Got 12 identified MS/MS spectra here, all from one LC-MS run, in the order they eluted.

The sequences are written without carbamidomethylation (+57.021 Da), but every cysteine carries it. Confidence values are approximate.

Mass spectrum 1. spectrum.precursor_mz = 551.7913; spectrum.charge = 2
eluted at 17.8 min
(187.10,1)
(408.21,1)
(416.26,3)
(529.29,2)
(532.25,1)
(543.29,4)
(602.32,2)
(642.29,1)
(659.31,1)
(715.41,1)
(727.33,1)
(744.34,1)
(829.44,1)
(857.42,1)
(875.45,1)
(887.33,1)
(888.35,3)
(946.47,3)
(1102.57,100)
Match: RACIGEGLAR (0.85)
Mass error: -3.0 ppm | Bonds covered: 7 of 9 | Observed mass: 1101.568 Da
Peak annotations: 416.26 (y4), 543.29 (parent-NH3^2), 602.32 (y6), 715.41 (y7), 744.34 (b7), 829.44 (a8), 857.42 (b8), 875.45 (y8), 946.47 (y9), 1102.57 (parent)

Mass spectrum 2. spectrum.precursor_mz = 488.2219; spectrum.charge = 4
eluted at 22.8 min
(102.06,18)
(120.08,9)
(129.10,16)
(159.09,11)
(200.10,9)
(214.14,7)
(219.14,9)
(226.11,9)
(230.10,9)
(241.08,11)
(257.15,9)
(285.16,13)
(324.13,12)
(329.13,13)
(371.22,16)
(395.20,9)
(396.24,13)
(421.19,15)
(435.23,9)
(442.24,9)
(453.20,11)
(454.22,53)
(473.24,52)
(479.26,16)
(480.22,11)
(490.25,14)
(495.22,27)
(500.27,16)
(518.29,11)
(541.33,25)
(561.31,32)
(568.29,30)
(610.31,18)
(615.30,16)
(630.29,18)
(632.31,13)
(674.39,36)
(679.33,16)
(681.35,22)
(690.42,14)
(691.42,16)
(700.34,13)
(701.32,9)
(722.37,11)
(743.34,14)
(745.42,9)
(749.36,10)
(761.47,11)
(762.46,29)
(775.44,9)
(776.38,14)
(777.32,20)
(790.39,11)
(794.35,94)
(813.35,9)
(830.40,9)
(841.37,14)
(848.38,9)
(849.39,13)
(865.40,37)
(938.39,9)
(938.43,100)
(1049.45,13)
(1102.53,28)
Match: EWRPQDAEPCAHPNSR (0.90)
Mass error: -0.7 ppm | Bonds covered: 5 of 15 | Observed mass: 1948.858 Da
Peak annotations: 102.06 (a1), 329.13 (internal PCA), 421.19 (y7^2), 454.22 (b3-H2O), 473.24 (y4), 568.29 (internal WRPQ), 610.31 (y5), 679.33 (b5-H2O), 681.35 (y6), 794.35 (b6-H2O), 841.37 (y7), 865.40 (b7-H2O), 938.43 (y8), 1049.45 (y9-H2O)

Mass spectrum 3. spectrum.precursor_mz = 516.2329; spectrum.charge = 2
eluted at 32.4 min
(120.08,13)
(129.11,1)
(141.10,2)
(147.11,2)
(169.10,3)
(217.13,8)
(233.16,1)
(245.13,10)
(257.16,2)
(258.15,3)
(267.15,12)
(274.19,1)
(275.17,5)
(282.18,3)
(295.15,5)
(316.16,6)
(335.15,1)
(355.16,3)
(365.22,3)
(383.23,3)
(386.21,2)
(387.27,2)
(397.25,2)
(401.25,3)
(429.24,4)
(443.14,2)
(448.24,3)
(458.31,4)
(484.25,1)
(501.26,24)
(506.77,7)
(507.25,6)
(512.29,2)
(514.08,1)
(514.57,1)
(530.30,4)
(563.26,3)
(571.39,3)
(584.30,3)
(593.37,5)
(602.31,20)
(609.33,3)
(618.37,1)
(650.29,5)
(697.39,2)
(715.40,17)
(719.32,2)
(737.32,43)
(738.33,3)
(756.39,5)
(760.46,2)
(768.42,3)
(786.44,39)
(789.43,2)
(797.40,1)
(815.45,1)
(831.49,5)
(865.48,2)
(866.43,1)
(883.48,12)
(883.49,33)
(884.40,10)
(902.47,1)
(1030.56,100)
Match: FFSSDICR (0.99)
Mass error: -2.9 ppm | Bonds covered: 6 of 7 | Observed mass: 1030.451 Da
Peak annotations: 120.08 (imm(F)), 267.15 (a2), 295.15 (b2), 335.15 (y2), 448.24 (y3), 507.25 (parent-H2O^2), 563.26 (y4), 650.29 (y5), 719.32 (y6-H2O), 737.32 (y6), 738.33 (y6+i), 884.40 (y7)

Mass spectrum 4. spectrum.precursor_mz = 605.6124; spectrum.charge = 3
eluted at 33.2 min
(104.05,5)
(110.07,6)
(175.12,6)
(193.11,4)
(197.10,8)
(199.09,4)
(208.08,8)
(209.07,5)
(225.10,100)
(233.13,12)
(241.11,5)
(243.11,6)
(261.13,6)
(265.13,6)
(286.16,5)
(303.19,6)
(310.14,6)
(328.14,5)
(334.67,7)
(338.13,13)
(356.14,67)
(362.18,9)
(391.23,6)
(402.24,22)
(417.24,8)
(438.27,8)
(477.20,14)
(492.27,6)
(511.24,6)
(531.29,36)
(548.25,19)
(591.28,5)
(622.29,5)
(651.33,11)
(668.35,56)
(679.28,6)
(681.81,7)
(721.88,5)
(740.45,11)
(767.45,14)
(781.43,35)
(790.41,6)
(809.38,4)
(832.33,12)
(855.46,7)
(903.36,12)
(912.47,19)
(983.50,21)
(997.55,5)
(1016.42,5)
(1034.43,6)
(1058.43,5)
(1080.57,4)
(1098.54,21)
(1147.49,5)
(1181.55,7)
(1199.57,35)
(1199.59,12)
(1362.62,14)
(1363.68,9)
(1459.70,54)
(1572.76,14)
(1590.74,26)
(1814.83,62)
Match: SHMPYTDAMIHEVQR (0.99)
Mass error: -4.7 ppm | Bonds covered: 12 of 14 | Observed mass: 1813.815 Da
Peak annotations: 104.05 (imm(M)), 110.07 (imm(H)), 175.12 (y1), 193.11 (y3-NH3^2), 225.10 (b2), 233.13 (internal PY-CO), 261.13 (internal PY), 286.16 (y2-NH3), 328.14 (a3), 334.67 (y5^2), 338.13 (b3-H2O), 356.14 (b3), 391.23 (y6^2), 402.24 (y3), 477.20 (internal PYTD), 492.27 (y8^2), 511.24 (internal MIHE), 531.29 (y4), 591.28 (y10-H2O^2), 651.33 (y5-NH3), 668.35 (y5), 679.28 (internal PYTDAM), 681.81 (y11^2), 781.43 (y6), 832.33 (b7), 903.36 (b8), 912.47 (y7), 983.50 (y8), 1016.42 (b9-H2O), 1034.43 (b9), 1098.54 (y9), 1147.49 (b10), 1181.55 (y10-H2O), 1199.59 (y10), 1362.62 (y11), 1459.70 (y12), 1572.76 (y13-H2O), 1590.74 (y13), 1814.83 (parent)

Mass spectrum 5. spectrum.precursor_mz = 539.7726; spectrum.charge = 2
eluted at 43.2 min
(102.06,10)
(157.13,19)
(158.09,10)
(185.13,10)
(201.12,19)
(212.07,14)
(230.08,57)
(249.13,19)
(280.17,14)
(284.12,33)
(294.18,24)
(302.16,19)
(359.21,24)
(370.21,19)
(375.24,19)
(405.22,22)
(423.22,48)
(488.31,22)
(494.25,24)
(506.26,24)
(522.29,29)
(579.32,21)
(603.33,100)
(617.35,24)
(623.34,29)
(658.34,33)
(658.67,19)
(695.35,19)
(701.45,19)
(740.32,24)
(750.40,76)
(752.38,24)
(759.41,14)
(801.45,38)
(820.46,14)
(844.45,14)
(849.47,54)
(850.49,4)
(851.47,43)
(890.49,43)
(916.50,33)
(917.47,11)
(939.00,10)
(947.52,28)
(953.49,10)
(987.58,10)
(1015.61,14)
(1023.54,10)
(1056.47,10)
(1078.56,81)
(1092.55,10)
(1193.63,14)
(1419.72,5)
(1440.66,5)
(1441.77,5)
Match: DNVDLVEFK (0.99)
Mass error: -3.3 ppm | Bonds covered: 5 of 8 | Observed mass: 1077.531 Da
Peak annotations: 102.06 (imm(E)), 212.07 (b2-H2O), 230.08 (b2), 294.18 (y2), 405.22 (y3-H2O), 423.22 (y3), 522.29 (y4), 750.40 (y6), 849.47 (y7), 850.49 (y7+i)

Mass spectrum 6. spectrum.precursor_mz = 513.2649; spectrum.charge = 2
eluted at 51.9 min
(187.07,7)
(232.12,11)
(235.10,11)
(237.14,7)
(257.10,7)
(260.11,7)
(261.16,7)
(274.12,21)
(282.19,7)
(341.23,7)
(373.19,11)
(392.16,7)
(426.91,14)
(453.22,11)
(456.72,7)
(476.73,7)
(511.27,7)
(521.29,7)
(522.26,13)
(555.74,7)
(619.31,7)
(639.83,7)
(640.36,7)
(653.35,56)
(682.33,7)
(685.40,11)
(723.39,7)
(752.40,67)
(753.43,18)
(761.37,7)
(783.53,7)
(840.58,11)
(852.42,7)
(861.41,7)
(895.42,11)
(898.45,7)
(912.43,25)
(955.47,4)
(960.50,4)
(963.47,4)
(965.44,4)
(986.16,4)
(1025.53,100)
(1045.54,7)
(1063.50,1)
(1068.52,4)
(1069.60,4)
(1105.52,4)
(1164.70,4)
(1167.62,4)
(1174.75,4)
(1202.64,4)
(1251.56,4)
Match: ICVLSFMR (0.99)
Mass error: -4.4 ppm | Bonds covered: 4 of 7 | Observed mass: 1024.515 Da
Peak annotations: 274.12 (b2), 373.19 (b3), 453.22 (y3), 456.72 (y7^2), 522.26 (y4-H2O), 653.35 (y5), 752.40 (y6), 895.42 (y7-NH3), 912.43 (y7)

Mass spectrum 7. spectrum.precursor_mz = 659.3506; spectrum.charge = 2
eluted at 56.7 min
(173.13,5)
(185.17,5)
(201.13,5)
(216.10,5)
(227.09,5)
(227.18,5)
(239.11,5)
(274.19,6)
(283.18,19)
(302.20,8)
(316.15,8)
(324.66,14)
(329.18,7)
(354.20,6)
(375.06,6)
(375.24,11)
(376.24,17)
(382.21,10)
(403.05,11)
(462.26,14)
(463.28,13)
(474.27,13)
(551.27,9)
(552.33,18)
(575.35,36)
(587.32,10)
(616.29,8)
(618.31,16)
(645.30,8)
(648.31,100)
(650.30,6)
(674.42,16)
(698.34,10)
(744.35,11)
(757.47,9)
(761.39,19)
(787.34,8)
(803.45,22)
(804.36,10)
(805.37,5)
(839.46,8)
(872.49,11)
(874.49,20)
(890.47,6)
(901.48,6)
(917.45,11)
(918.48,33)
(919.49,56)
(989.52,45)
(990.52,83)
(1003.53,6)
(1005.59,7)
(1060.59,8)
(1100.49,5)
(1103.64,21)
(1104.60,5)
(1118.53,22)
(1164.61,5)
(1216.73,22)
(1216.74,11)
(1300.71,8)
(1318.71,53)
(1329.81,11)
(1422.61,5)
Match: AGSIADEVLSSIR (0.99)
Mass error: -5.3 ppm | Bonds covered: 8 of 12 | Observed mass: 1316.687 Da
Peak annotations: 216.10 (b3), 329.18 (b4), 375.24 (y3), 382.21 (b5-H2O), 462.26 (y4), 575.35 (y5), 674.42 (y6), 803.45 (y7), 901.48 (y8-NH3), 918.48 (y8), 989.52 (y9)

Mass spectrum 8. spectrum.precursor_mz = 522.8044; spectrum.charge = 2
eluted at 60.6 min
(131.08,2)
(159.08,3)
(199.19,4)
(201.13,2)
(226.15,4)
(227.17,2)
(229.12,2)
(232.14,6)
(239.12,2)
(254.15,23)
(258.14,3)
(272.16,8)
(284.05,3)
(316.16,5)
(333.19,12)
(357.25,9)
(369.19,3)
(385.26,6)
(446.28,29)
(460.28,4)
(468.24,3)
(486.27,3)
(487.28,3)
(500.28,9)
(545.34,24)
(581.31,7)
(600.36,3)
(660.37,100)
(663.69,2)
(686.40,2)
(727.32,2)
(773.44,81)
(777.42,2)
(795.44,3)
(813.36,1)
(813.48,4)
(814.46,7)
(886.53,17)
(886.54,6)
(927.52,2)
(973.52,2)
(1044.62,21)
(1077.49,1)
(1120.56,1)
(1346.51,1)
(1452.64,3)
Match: ASLLDVITGR (0.99)
Mass error: -3.1 ppm | Bonds covered: 8 of 9 | Observed mass: 1043.594 Da
Peak annotations: 131.08 (a2), 159.08 (b2), 229.12 (internal LD), 232.14 (y2), 254.15 (b3-H2O), 272.16 (b3), 316.16 (y3-NH3), 333.19 (y3), 357.25 (a4), 385.26 (b4), 446.28 (y4), 487.28 (y9^2), 500.28 (b5), 545.34 (y5), 581.31 (b6-H2O), 660.37 (y6), 773.44 (y7), 795.44 (b8-H2O), 813.48 (b8), 886.54 (y8), 1044.62 (parent)

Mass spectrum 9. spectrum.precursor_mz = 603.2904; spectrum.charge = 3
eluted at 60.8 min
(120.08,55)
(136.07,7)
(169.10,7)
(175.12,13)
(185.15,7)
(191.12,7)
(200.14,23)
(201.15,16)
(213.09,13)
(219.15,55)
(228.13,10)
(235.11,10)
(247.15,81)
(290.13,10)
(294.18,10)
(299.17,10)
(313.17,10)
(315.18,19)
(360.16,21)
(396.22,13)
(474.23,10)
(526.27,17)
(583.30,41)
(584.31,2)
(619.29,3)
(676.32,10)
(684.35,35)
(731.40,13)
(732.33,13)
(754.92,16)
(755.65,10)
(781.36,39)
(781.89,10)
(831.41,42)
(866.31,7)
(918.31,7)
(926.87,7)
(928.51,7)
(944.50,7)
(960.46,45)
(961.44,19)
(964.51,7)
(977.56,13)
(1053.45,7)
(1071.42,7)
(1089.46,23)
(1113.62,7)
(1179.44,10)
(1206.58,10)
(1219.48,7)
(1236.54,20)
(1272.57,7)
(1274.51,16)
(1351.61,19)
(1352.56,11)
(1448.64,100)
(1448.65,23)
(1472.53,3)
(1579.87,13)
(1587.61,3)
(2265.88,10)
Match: FVIPDFEEFTGHVDR (0.99)
Mass error: -4.6 ppm | Bonds covered: 11 of 14 | Observed mass: 1806.849 Da
Peak annotations: 120.08 (imm(F)), 175.12 (y1), 213.09 (internal PD), 219.15 (a2), 247.15 (b2), 360.16 (internal PDF), 526.27 (y4), 583.30 (y5), 584.31 (y5+i), 676.32 (y11^2), 684.35 (y6), 781.36 (y13^2), 831.41 (y7), 960.46 (y8), 1089.46 (y9), 1236.54 (y10), 1351.61 (y11), 1448.65 (y12)

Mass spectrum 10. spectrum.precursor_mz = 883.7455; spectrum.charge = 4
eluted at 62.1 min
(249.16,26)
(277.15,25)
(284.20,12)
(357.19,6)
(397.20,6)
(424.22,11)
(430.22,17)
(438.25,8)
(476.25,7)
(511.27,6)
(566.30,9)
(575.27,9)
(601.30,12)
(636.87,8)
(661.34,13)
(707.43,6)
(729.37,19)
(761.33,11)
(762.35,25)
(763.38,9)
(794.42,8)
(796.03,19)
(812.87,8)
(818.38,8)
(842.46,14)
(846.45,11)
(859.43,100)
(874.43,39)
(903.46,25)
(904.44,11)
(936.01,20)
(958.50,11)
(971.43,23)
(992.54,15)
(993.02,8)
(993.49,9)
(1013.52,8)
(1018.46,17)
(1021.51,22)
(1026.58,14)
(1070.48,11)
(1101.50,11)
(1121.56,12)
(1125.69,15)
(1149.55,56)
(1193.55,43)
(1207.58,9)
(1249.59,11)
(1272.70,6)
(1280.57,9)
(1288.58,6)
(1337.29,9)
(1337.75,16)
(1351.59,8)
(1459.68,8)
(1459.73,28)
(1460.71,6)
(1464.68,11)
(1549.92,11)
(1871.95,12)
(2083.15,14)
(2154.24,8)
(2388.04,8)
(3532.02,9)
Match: YIFPAHLPKPTLAVIGLIKPLGSM(ox)VPTGETQAR (0.90)
Mass error: -4.5 ppm | Bonds covered: 15 of 32 | Observed mass: 3530.953 Da
Peak annotations: 249.16 (a2), 277.15 (b2), 284.20 (internal LAV), 357.19 (y3-NH3), 424.22 (b3), 430.22 (y8^2), 601.30 (internal PLGSM(ox)V), 661.34 (y6), 729.37 (b6), 762.35 (y7), 794.42 (y15^2), 842.46 (b7), 859.43 (y8), 936.01 (y18^2), 958.50 (y9), 992.54 (y19^2), 1249.59 (y12), 1337.29 (b25^2), 1459.73 (y14), 1460.71 (y14+i), 2083.15 (y20), 2154.24 (y21), 3532.02 (parent)

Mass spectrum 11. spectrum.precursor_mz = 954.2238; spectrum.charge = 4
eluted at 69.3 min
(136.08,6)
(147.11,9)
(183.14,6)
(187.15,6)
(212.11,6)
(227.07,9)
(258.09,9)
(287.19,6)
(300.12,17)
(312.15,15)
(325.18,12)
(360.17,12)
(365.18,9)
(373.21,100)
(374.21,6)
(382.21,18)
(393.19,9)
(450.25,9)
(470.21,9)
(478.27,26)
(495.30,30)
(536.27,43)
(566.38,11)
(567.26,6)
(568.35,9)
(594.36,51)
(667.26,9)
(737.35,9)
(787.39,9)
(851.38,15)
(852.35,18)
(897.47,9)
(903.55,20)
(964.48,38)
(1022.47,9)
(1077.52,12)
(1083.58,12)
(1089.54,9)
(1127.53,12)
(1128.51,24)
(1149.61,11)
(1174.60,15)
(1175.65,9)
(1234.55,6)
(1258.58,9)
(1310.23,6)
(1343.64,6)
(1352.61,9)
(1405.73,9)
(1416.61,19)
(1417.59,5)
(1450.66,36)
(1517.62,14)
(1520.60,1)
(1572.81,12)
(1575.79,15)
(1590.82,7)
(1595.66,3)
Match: NPLGLVPVLENSQGHLVTESVITCEYLDEAYPEK (0.90)
Mass error: -4.1 ppm | Bonds covered: 14 of 33 | Observed mass: 3812.866 Da
Peak annotations: 147.11 (y1), 212.11 (b2), 325.18 (b3), 360.17 (y6-NH3^2), 365.18 (b4-NH3), 373.21 (y3), 382.21 (b4), 478.27 (b5-NH3), 495.30 (b5), 536.27 (y4), 594.36 (b6), 851.38 (y7), 903.55 (b9), 964.48 (y8), 1083.58 (b21-H2O^2), 1127.53 (y9), 1416.61 (y11), 1417.59 (y11+i), 1517.62 (y12)

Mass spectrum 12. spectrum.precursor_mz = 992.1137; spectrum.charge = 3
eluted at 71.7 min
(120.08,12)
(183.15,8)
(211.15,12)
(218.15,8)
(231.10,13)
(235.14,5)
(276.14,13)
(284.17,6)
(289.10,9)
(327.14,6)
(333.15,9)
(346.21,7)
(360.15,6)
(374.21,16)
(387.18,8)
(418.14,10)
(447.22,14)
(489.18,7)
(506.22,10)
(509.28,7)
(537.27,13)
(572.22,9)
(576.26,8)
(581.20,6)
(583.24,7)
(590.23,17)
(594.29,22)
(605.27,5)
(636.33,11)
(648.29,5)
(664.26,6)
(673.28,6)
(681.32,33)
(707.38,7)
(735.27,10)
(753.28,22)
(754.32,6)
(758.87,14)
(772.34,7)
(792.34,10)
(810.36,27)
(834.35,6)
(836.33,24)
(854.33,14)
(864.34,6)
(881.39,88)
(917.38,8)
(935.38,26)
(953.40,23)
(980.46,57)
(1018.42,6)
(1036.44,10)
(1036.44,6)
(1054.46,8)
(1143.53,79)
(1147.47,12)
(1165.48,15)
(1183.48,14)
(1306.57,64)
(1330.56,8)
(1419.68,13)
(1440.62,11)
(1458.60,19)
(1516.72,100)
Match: TACQEYTVTEFQPLYYVAESFNDAK (0.99)
Mass error: -6.2 ppm | Bonds covered: 18 of 24 | Observed mass: 2973.319 Da
Peak annotations: 120.08 (imm(F)), 183.15 (internal PL-CO), 211.15 (internal PL), 218.15 (y2), 327.14 (internal YY), 374.21 (internal PLY), 418.14 (internal CQE), 447.22 (y4), 489.18 (internal ACQE), 506.22 (internal TEFQ), 537.27 (internal PLYY), 572.22 (b5-H2O), 576.26 (y5-H2O), 581.20 (internal CQEY), 590.23 (b5), 594.29 (y5), 636.33 (internal PLYYV), 681.32 (y6), 707.38 (internal PLYYVA), 735.27 (b6-H2O), 753.28 (b6), 758.87 (y13^2), 792.34 (y7-H2O), 810.36 (y7), 836.33 (b7-H2O), 854.33 (b7), 881.39 (y8), 935.38 (b8-H2O), 953.40 (b8), 980.46 (y9), 1036.44 (b9-H2O), 1054.46 (b9), 1143.53 (y10), 1165.48 (b10-H2O), 1183.48 (b10), 1306.57 (y11), 1330.56 (b11), 1419.68 (y12), 1440.62 (b12-H2O), 1458.60 (b12), 1516.72 (y13)

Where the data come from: Protease: trypsin.